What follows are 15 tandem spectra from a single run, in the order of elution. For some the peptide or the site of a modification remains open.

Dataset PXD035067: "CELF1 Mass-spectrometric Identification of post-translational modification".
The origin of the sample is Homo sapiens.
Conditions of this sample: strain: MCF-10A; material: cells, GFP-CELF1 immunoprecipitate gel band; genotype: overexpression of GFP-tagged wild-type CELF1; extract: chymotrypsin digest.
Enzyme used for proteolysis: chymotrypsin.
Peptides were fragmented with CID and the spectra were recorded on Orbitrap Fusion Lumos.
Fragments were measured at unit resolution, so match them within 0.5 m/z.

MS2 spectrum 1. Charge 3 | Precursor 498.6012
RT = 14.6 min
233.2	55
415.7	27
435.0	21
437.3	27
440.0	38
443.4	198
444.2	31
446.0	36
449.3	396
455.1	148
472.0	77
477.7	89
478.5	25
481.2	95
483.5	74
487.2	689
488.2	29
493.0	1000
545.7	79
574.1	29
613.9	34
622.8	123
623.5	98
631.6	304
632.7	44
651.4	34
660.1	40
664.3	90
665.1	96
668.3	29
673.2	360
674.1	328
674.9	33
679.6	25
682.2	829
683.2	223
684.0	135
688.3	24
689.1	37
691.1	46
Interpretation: KTRAEVKFEGDTL - near certain, 99%
Matched intensity: 42%
Backbone bonds with an ion: 3 of 12
Protein: Green fluorescent protein (GFP, P42212)
Measured neutral mass: 1492.782 Da
Annotated peaks: y_2 (233.2); b_8 2+ (481.2); b_11 2+ (631.6); b_12 2+ (682.2); y_8 2+ or b_12 3+ (455.1); b_11-H2O 2+ or b_11-NH3 2+ (622.8); precursor-H2O 3+ (493.0)

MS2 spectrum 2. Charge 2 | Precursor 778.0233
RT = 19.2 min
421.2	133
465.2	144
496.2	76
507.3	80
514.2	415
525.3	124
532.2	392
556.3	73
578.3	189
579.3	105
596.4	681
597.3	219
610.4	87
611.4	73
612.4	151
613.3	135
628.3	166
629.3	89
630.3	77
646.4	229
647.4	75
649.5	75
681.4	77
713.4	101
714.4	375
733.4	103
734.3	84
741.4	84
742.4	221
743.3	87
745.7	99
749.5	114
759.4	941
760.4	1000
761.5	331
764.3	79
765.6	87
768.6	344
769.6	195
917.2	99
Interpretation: unknown
Measured neutral mass: 1554.032 Da

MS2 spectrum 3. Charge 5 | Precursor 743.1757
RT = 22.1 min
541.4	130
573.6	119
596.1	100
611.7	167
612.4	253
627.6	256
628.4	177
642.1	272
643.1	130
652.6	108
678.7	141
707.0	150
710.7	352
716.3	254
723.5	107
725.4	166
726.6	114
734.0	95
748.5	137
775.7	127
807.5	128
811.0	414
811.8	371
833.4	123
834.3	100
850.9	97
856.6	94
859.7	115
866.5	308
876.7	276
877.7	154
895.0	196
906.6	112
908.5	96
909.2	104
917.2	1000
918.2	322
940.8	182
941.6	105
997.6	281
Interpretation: HNMKVLPGMHHPIQMKPADSEKNNAVEDRKLF - very likely, 90%
Matched intensity: 36%
Backbone bonds with an ion: 9 of 31
Protein: CUGBP Elav-like family member 1 (CELF1, Q92879)
Measured neutral mass: 3710.842 Da
Annotated peaks: y_5 (678.7); y_6 (807.5); y_7 (906.6); y_13 2+ (775.7); y_16 2+ (917.2); b_6 (723.5); b_10 2+ (573.6); b_11 2+ (642.1); b_15 2+ (876.7); b_16 2+ (940.8); b_14 2+ or y_21 3+ (811.0)

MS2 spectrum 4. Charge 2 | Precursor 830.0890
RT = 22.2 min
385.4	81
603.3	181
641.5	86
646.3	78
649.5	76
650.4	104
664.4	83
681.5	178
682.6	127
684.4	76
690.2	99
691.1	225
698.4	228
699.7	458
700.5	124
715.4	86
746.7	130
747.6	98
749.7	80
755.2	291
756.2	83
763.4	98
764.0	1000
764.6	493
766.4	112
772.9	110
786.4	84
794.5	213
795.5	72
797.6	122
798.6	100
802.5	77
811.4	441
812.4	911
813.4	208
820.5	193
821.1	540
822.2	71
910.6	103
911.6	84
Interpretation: no peptide assigned
Measured neutral mass: 1658.163 Da

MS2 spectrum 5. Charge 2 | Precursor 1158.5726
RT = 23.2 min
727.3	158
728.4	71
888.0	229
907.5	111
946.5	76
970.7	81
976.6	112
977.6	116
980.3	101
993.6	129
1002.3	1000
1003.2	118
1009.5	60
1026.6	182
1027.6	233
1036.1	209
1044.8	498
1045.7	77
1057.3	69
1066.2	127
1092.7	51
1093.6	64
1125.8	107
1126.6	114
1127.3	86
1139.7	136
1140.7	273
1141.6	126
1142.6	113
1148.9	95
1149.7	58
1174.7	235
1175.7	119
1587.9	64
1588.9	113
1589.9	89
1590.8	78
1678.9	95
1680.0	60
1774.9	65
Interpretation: NAQPQVTM[Oxidation]QQPAVHVQGQEPL - very likely, 90%
Matched intensity: 42%
Backbone bonds with an ion: 7 of 20
Protein: Polyadenylate-binding protein 1 (PABPC1, P11940)
Measured neutral mass: 2315.131 Da
Annotated peaks: y_8 (907.5); y_11 (1174.7); y_15 (1678.9); y_18 2+ (1002.3); y_19 2+ (1066.2); b_18 2+ (980.3); b_19 2+ (1044.8); y_19-H2O 2+ (1057.3); y_20-H2O 2+ (1092.7); y_11 M+1 (1175.7); y_15 M+1 (1680.0)

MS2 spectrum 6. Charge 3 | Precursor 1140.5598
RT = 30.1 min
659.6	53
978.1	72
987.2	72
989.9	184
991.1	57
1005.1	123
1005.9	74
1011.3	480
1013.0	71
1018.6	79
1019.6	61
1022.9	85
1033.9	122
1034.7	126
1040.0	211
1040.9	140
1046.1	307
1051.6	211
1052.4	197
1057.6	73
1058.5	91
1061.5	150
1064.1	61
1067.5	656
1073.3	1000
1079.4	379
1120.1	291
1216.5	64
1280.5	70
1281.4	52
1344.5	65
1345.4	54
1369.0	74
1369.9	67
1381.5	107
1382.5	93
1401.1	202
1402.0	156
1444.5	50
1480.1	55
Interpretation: ADTQKDKEQKRM[Oxidation]AQQLQQQMQQISAASVW - toss-up, 50%; or ADTQKDKEQKRMAQQLQQQM[Oxidation]QQISAASVW - long shot, 35%
Protein: CUGBP Elav-like family member 1 (CELF1, Q92879)
Measured neutral mass: 3418.658 Da
Annotated peaks, taking the likeliest candidate: y_23 2+ (1381.5); b_17 2+ (1022.9); b_21 2+ (1280.5); b_22 2+ (1344.5); b_23 2+ (1401.1); b_24 2+ (1444.5); b_25 2+ (1480.1); b_27 3+ (1040.0)

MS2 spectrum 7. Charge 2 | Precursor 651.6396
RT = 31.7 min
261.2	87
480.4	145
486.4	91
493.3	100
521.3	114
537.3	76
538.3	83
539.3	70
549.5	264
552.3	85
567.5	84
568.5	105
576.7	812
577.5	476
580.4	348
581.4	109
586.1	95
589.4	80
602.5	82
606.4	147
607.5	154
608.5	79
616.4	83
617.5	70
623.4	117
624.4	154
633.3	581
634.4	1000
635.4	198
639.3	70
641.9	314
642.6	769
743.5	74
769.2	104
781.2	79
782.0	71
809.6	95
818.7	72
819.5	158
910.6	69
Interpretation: unknown
Measured neutral mass: 1301.265 Da

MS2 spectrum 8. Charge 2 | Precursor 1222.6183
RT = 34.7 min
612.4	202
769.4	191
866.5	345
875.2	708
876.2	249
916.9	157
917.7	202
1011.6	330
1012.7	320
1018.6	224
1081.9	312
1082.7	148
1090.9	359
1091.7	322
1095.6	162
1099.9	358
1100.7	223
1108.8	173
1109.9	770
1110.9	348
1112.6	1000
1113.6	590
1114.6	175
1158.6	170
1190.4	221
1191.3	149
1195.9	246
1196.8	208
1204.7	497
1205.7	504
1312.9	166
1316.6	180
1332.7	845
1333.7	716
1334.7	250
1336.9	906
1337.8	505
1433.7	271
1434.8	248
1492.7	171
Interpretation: AALAAAASAAQNTPSGTNALTTSSSPL - toss-up, 60%; or anything else - toss-up, 40%
Measured neutral mass: 2443.222 Da
Annotated peaks: y_14 (1332.7); y_15 (1433.7); b_10 (769.4); b_12 (1011.6); b_13 (1112.6); b_13-NH3 (1095.6); b_13 M+1 (1113.6); y_14 M+1 (1333.7); y_15 M+1 (1434.8)

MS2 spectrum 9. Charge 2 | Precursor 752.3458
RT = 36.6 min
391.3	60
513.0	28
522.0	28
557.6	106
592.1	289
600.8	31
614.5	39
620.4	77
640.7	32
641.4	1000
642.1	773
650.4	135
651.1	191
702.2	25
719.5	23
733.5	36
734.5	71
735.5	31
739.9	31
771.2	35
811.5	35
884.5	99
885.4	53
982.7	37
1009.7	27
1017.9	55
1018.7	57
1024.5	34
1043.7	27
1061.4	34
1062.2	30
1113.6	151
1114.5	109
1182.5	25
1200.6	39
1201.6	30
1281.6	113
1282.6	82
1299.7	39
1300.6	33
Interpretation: [Gln->pyro-Glu]-QQQM[Oxidation]QQISAASVW - very likely, 90%
Matched intensity: 22%
Backbone bonds with an ion: 5 of 12
Protein: CUGBP Elav-like family member 1 (CELF1, Q92879)
Measured neutral mass: 1502.677 Da
Annotated peaks: y_3 (391.3); y_6 (620.4); y_7 (733.5); b_6 (771.2); b_7 (884.5); b_10 (1113.6); b_11 (1200.6); b_12 (1299.7); b_9-H2O (1024.5); b_11-H2O (1182.5); b_12-H2O (1281.6); b_7 M+1 (885.4); b_10 M+1 (1114.5); b_11 M+1 (1201.6); b_12 M+1 (1300.6)

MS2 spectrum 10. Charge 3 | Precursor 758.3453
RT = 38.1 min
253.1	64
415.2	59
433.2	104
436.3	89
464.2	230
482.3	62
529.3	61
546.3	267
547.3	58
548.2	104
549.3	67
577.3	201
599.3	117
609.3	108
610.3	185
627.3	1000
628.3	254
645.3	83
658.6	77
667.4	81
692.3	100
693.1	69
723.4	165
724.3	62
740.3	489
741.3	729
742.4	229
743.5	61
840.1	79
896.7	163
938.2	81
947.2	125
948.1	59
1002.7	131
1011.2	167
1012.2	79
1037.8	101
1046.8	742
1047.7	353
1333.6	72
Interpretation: NGGLGSSGLSNGTGSTMEALTQAY - toss-up, 60%; or anything else - toss-up, 40%
Measured neutral mass: 2272.014 Da
Annotated peaks: y_2 (253.1); y_4 (482.3); b_19 2+ (840.1); b_20 2+ (896.7); b_21 2+ (947.2); b_22 2+ (1011.2); b_23 2+ (1046.8); y_4-H2O (464.2); y_5-H2O (577.3); b_21-H2O 2+ (938.2); b_23-H2O 2+ (1037.8)

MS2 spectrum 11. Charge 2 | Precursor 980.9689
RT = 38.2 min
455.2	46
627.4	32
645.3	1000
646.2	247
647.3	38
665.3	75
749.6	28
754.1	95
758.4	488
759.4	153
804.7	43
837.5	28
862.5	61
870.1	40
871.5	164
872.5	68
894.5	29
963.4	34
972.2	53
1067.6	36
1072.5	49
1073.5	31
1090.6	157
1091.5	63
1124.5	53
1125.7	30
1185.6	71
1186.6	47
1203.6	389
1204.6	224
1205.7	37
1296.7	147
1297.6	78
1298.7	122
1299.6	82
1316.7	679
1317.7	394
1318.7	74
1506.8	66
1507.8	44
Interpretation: [Gln->pyro-Glu]-QQNTPIGDGPVLLPDNHY - very likely, 90%
Matched intensity: 92%
Backbone bonds with an ion: 8 of 17
Protein: Green fluorescent protein (GFP, P42212)
Measured neutral mass: 1959.923 Da
Annotated peaks: y_5 (645.3); y_6 (758.4); y_7 (871.5); y_9 (1067.6); y_10 (1124.5); y_12 (1296.7); y_14 (1506.8); y_14 2+ (754.1); y_15 2+ (804.7); b_4 (455.2); b_6 (665.3); b_8 (837.5); b_9 (894.5); b_11 (1090.6); b_12 (1203.6); b_13 (1316.7); y_5-H2O (627.4); b_11-H2O (1072.5); b_12-H2O (1185.6); b_13-H2O (1298.7); a_10 (963.4); precursor-H2O 2+ (972.2); y_5 M+1 (646.2); y_6 M+1 (759.4); y_7 M+1 (872.5); b_11 M+1 (1091.5); y_10 M+1 (1125.7); b_12 M+1 (1204.6); y_12 M+1 (1297.6); b_13 M+1 (1317.7); y_14 M+1 (1507.8)

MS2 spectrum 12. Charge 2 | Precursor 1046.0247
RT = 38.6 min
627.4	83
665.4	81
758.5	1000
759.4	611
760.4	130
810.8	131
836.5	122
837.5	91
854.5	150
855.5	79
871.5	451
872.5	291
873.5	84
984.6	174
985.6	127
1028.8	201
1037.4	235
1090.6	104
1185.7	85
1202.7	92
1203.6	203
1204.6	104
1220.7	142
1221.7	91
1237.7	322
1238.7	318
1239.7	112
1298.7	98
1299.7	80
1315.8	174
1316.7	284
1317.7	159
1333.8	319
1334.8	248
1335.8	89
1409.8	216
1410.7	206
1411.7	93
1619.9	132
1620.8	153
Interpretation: QQNTPIGDGPVLLPDNHYL - very likely, 90%
Matched intensity: 78%
Backbone bonds with an ion: 6 of 18
Protein: Green fluorescent protein (GFP, P42212)
Measured neutral mass: 2090.035 Da
Annotated peaks: y_6 (758.5); y_7 (871.5); y_8 (984.6); y_11 (1237.7); y_13 (1409.8); y_15 (1619.9); y_15 2+ (810.8); b_8 (854.5); b_12 (1220.7); b_13 (1333.8); b_6-NH3 (665.4); b_8-H2O (836.5); b_11-NH3 (1090.6); b_12-H2O (1202.7); b_12-NH3 (1203.6); b_13-H2O (1315.8); b_13-NH3 (1316.7); precursor-H2O 2+ (1037.4); y_6 M+1 (759.4); b_8 M+1 (855.5); y_7 M+1 (872.5); y_8 M+1 (985.6); b_12-NH3 M+1 (1204.6); b_12 M+1 (1221.7); b_13-NH3 M+1 (1317.7); y_13 M+1 (1410.7); y_15 M+1 (1620.8)

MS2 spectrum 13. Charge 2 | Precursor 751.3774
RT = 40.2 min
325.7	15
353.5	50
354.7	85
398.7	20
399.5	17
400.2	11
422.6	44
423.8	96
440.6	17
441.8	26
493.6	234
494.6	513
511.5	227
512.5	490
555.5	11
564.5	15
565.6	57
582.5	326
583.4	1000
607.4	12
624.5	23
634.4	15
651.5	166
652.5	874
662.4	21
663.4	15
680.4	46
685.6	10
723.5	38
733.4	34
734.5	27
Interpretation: no reliable match
Measured neutral mass: 1500.740 Da

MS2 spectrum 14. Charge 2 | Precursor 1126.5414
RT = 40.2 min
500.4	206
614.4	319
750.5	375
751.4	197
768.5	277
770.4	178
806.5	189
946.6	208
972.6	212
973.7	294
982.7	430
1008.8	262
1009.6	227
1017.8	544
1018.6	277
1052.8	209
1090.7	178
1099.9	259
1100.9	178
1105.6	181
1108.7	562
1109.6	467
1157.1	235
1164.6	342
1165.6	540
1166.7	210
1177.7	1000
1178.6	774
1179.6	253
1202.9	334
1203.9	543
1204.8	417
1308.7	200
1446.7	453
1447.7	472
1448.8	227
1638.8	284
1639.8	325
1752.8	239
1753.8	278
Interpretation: SVLTSSGSSPSSSSSNSVNPIASL - toss-up, 60%; or anything else - toss-up, 40%
Measured neutral mass: 2251.068 Da
Annotated peaks: y_5 (500.4); y_6 (614.4); y_15 (1446.7); b_9 (806.5); b_13 (1164.6); b_18 (1638.8); b_19 (1752.8); b_11-H2O (972.6); y_15 M+1 (1447.7); b_18 M+1 (1639.8); b_19 M+1 (1753.8)

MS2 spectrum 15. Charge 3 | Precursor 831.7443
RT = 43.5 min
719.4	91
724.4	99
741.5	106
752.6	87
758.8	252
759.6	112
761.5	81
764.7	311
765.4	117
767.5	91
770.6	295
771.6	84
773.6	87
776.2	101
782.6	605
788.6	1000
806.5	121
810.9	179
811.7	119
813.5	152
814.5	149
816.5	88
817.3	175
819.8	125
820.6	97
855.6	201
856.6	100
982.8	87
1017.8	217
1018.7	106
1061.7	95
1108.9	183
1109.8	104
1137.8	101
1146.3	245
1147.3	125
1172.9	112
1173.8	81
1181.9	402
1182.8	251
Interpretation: SVLTSSGSSPSSSSSNSVNPIASLGAL - toss-up, 60%; or anything else - toss-up, 40%
Measured neutral mass: 2492.211 Da
Annotated peaks: y_8 (741.5); y_9 (855.6); b_8 (719.4); b_9 (806.5); b_17 2+ (770.6); b_22 2+ (1017.8); b_25 2+ (1146.3); b_26 2+ (1181.9); b_9-H2O (788.6); y_9 M+1 (856.6)